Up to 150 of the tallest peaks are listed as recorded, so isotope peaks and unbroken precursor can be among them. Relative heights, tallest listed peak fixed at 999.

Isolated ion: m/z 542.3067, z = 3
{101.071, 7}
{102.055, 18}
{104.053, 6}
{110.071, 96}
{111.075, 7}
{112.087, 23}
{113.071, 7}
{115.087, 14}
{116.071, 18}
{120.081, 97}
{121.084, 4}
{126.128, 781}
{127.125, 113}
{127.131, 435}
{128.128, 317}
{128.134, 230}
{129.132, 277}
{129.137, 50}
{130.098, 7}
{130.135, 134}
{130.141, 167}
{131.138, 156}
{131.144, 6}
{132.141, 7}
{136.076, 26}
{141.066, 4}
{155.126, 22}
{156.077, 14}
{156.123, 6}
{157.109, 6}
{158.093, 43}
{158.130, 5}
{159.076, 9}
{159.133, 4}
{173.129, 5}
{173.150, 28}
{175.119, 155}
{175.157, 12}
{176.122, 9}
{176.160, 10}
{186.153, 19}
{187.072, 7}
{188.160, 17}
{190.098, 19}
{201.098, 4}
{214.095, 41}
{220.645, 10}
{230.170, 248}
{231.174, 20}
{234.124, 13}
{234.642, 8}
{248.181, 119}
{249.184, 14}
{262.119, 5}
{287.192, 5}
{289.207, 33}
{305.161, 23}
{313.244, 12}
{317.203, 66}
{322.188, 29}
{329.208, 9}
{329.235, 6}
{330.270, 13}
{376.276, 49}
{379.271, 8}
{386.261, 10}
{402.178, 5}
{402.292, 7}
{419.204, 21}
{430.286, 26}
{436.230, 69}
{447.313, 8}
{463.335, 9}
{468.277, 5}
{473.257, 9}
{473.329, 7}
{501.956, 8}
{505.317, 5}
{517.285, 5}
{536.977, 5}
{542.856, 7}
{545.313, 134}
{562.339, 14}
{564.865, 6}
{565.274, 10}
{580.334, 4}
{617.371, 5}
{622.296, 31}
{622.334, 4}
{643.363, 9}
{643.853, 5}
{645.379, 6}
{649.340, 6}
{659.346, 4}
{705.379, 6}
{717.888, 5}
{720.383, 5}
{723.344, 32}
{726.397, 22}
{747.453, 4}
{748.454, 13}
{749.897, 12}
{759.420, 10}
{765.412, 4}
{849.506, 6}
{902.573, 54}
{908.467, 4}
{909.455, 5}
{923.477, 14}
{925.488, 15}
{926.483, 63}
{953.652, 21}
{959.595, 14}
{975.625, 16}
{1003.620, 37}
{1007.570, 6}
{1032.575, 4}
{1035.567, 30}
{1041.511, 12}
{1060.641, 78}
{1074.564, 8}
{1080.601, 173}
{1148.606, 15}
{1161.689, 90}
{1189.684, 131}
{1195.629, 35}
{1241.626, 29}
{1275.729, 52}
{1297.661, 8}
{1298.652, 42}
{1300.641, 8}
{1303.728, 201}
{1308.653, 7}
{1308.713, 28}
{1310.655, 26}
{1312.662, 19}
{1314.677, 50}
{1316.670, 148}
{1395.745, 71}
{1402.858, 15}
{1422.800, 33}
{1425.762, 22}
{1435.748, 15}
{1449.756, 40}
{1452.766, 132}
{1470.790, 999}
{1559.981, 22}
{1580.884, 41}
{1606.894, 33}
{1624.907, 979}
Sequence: [TMT6plex]-SIDK[TMT6plex]TGENFR
Match confidence: 99%
Other candidates: none
Molecular formula: C65[13C]8H119N17[15N]2O22 | Calculated monoisotopic mass: 1623.8986 Da | Matched intensity: 66% | Bond coverage: 9 of 9 | Precursor neutral mass: 1623.898 Da | Termini: one end was not made by the enzyme | Residues whose order the peaks leave open: none
Ion assignments:
- 102.055: imm(E)
- 112.087: imm(R-17)
- 120.081: imm(F)
- 121.084: imm(F)+i
- 126.128: reporter
- 127.125: reporter
- 127.131: reporter
- 128.128: reporter
- 128.134: reporter
- 129.132: reporter
- 129.137: reporter
- 130.135: reporter
- 130.141: reporter
- 131.138: reporter
- 131.144: reporter
- 132.141: reporter+i
- 157.109: y1-18
- 158.093: y1-17
- 175.119: y1
- 176.122: y1+i
- 230.170: intact tag
- 231.174: intact tag+i
- 289.207: a1
- 305.161: y2-17
- 317.203: b1
- 322.188: y2
- 402.292: a2
- 419.204: y3-17
- 430.286: b2
- 436.230: y3
- 545.313: b3
- 565.274: y4
- 622.296: y5
- 643.363: b8-18^2
- 643.853: b8-17^2
- 645.379: K[TMT6plex]TGE internal
- 723.344: y6
- 902.573: b4
- 975.625: a5
- 1003.620: b5
- 1060.641: b6
- 1080.601: y7
- 1161.689: a7
- 1189.684: b7
- 1195.629: y8
- 1275.729: a8
- 1303.728: b8
- 1308.713: y9
- 1624.907: p

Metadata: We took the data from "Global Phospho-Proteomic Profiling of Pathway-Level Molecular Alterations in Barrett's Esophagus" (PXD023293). organism=Homo sapiens. Recorded for this sample: material: esophageal biopsy; multiplexed: Barrett's esophagus, paired adjacent normal and non-Barrett's control biopsies. The peptides come from proteins digested with trypsin. Run on Q Exactive HF-X. Processing: isotope clusters collapsed and converted to charge 1; other peaks left as measured.